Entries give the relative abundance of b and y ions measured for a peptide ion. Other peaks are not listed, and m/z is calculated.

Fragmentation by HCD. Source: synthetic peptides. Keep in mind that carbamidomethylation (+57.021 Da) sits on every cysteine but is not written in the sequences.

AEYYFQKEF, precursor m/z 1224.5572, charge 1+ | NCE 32
• 201.087 = 357 (b2)
• 364.150 = 1000 (b3)
• 423.224 = 326 (y3)
• 527.214 = 277 (b4)
• 551.282 = 69 (y4)
• 674.282 = 112 (b5)
• 698.351 = 79 (y5)
• 802.341 = 28 (b6)
• 861.414 = 54 (y6)
• 1059.478 = 140 (b8)

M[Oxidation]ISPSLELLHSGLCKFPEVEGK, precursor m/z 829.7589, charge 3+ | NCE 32
• 147.113 = 140 (y1)
• 204.134 = 215 (y2)
• 261.127 = 1000 (b2)
• 333.177 = 205 (y3)
• 348.159 = 774 (b3)
• 432.245 = 206 (y4)
• 658.341 = 646 (y6)
• 675.840 = 62 (y12^2)
• 744.369 = 125 (y13^2)
• 805.409 = 229 (y7)
• 933.504 = 68 (y8)
• 1022.033 = 120 (y18^2)
• 1070.559 = 370 (y19^2)
• 1093.535 = 92 (y9)
• 1114.075 = 293 (y20^2)
• 1263.640 = 126 (y11)
• 1350.672 = 182 (y12)
• 1487.731 = 154 (y13)

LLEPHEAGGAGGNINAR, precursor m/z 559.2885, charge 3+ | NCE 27
• 175.119 = 49 (y1)
• 227.175 = 521 (b2)
• 237.145 = 18 (y4^2)
• 246.156 = 82 (y2)
• 294.167 = 44 (y5^2)
• 295.668 = 4 (b5^2)
• 322.677 = 22 (y6^2)
• 351.188 = 59 (y7^2)
• 356.218 = 74 (b3)
• 360.199 = 405 (y3)
• 386.707 = 43 (y8^2)
• 395.708 = 20 (b7^2)
• 415.217 = 16 (y9^2)
• 424.219 = 11 (b8^2)
• 443.728 = 17 (y10^2)
• 452.730 = 27 (b9^2)
• 473.283 = 222 (y4)
• 479.247 = 13 (y11^2)
• 488.248 = 40 (b10^2)
• 516.759 = 31 (b11^2)
• 543.768 = 5 (y12^2)
• 545.270 = 28 (b12^2)
• 587.326 = 169 (y5)
• 590.330 = 21 (b5)
• 602.291 = 51 (b13^2)
• 612.297 = 691 (y13^2)
• 644.347 = 214 (y6)
• 658.833 = 16 (b14^2)
• 660.824 = 1000 (y14^2)
• 701.369 = 541 (y7)
• 719.372 = 37 (b6)
• 725.345 = 553 (y15^2)
• 772.406 = 65 (y8)
• 781.887 = 379 (y16^2)
• 790.409 = 41 (b7)
• 829.427 = 61 (y9)
• 847.431 = 39 (b8)
• 886.449 = 165 (y10)
• 904.452 = 111 (b9)
• 957.486 = 141 (y11)
• 975.489 = 109 (b10)
• 1032.511 = 32 (b11)
• 1086.529 = 84 (y12)
• 1089.532 = 34 (b12)
• 1203.575 = 43 (b13)
• 1223.588 = 14 (y13)
• 1320.640 = 4 (y14)